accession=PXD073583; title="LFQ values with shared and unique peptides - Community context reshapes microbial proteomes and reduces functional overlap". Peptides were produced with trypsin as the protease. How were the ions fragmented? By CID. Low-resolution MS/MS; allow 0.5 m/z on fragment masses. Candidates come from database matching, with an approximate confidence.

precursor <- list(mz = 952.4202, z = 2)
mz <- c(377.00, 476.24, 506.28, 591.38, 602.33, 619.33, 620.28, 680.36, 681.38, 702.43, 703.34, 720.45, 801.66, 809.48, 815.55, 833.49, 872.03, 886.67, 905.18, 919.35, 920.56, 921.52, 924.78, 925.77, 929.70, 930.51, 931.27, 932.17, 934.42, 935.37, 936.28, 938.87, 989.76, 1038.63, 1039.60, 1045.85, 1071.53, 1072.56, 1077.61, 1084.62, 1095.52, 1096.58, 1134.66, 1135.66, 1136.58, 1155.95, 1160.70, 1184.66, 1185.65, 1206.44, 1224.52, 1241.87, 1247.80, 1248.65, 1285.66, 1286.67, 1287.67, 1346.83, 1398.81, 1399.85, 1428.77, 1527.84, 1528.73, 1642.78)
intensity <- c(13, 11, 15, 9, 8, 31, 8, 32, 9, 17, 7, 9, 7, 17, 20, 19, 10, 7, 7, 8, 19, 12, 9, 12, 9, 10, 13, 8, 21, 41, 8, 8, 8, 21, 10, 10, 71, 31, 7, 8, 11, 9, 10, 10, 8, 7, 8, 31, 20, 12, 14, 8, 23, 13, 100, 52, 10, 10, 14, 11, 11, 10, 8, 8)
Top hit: M(ox)DDQITLDFEGFVDDK
Match probability: 0.99
PTMs: oxidation on M1
Elemental formula: C82H122N18O32S
Error: +3.4 ppm
Intensity explained: 61%
Cleavages seen: 9 of 15
From protein: Trigger factor (tig, A0A1M6FL79)
Position in protein: 162-177
Organism: Butyrivibrio fibrisolvens
Measured neutral mass: 1902.826 Da
Ions assigned: y11 at 1285.66 | y9 at 1071.53 | y11 13C at 1286.67 | y6 at 680.36 | b5 at 619.33 | y9 13C at 1072.56 | y10 at 1184.66 | b7-H2O at 815.55 | y10 13C at 1185.65 | b7 at 833.49 | b6-H2O at 702.43 | y7 at 809.48 | b4 at 506.28 | b10 at 1224.52 | y12 at 1398.81 | b12 at 1428.77 | y12 13C at 1399.85 | y4 at 476.24 | b9 at 1095.52 | b8-H2O at 930.51 | b13 at 1527.84 | y6 13C at 681.38 | b9 13C at 1096.58 | a5 at 591.38 | b6 at 720.45 | b5-NH3 at 602.33 | b14 at 1642.78 | b5 13C at 620.28 | b13 13C at 1528.73 | b9-H2O at 1077.61